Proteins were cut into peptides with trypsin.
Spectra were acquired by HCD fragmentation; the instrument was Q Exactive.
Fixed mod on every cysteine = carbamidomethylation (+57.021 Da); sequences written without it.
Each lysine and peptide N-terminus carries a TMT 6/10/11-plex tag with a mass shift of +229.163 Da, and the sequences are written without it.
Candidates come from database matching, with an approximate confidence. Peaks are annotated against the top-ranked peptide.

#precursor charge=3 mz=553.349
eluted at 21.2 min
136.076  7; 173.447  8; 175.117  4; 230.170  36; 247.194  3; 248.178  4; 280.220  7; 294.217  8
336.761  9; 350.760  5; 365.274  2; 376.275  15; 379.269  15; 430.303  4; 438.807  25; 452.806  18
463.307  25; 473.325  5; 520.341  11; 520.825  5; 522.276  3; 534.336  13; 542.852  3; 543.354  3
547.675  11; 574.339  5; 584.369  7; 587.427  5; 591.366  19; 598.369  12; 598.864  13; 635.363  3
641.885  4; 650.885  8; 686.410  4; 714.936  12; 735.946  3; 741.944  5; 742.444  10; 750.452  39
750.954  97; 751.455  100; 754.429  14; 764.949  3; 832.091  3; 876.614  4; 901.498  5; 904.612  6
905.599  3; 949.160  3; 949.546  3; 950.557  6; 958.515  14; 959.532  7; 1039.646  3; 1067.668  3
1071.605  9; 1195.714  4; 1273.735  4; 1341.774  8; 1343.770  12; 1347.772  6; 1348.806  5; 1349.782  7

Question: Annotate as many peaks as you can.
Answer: 376.275 (y1), 463.307 (y2), 591.366 (y3), 754.429 (y4), 901.498 (y5), 958.515 (y6), 1071.605 (y7), 587.427 (b1), 294.217 (b1 2+), 350.760 (b2 2+), 379.269 (b3 2+), 904.612 (b4), 452.806 (b4 2+), 1067.668 (b5), 534.336 (b5 2+), 1195.714 (b6), 598.369 (b6 2+), 641.885 (b7 2+), 574.339 (y3-NH3), 547.675 (precursor-NH3 3+), 136.076 (imm. Y), 230.170 (intact tag)

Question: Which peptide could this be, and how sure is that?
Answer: {"KLGFYQSK": "fairly high, 90%"}

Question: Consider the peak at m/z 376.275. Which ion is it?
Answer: That's y1 at m/z 376.275, in other words the last residue (K), charge 1+.

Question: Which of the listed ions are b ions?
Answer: b1, b2, b3, b4, b5, b6 and b7.

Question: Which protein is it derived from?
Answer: At5g52960 (MNB8.2, Q9LVV6), residues 102 to 109.